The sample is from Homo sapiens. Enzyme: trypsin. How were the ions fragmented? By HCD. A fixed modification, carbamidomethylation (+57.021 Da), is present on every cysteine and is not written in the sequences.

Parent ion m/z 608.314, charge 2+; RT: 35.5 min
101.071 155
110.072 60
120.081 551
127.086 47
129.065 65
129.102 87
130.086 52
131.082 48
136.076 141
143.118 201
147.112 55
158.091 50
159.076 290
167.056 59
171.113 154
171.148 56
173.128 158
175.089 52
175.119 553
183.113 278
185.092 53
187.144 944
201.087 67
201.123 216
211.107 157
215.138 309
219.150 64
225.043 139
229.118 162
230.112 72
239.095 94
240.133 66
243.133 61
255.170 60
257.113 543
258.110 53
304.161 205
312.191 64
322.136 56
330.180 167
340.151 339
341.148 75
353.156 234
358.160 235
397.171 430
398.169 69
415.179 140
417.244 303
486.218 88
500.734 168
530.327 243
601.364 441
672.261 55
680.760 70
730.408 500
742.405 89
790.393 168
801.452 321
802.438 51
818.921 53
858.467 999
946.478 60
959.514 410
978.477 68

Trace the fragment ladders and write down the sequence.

The precursor appears at m/z 608.314 with charge 2+; its neutral mass is 1214.613 Da.

y series from the C-terminal end, starting value H2O + H+ (19.018):
y1 175.119: +156.101 = R
y2 304.161: +129.042 = E
y3 417.244: +113.083 = L/I
y4 530.327: +113.083 = L/I
y5 601.364: +71.037 = A
y6 730.408: +129.044 = E
y7 801.452: +71.044 = A
y8 858.467: +57.015 = G
y9 959.514: +101.047 = T
Intact peptide (MH+) less the final y ion: 256.11 = perhaps Q + Q

b series read N-terminus first; origin at a proton (1.007):
b2 257.113: +256.106 = perhaps Q + Q
b3 358.160: +101.047 = T
b4 415.179: +57.019 = G
b5 486.218: +71.039 = A

So far the sequence reads (256.106 Da)TGAEALLER, with masses in place of the unread parts. Read L as L or I.

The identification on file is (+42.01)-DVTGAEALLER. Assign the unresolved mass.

(+42.01)-DV accounts for the 256.106 gap (calc. 256.106).
Calculated mass 1214.614 Da; observed 1214.613 Da.

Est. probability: 0.99
Matched peaks:
| m/z | ion |
|---|---|
| 175.119 | y1 |
| 304.161 | y2 |
| 417.244 | y3 |
| 530.327 | y4 |
| 601.364 | y5 |
| 730.408 | y6 |
| 801.452 | y7 |
| 858.467 | y8 |
| 959.514 | y9 |
| 257.113 | b2 |
| 358.160 | b3 |
| 415.179 | b4 |
| 486.218 | b5 |
| 158.091 | y1-NH3 |
| 340.151 | b3-H2O |
| 397.171 | b4-H2O |
| 229.118 | a2 |
| 101.071 | internal GA-CO |
| 129.065 | internal GA |
| 131.082 | internal TG-CO |
| 159.076 | internal TG |
| 173.128 | internal VT-CO |
| 183.113 | internal VT-H2O |
| 201.087 | internal AE |
| 201.123 | internal VT |
| 215.138 | internal LE-CO |
| 230.112 | internal TGA |
| 243.133 | internal LE |
| 258.110 | internal GAE |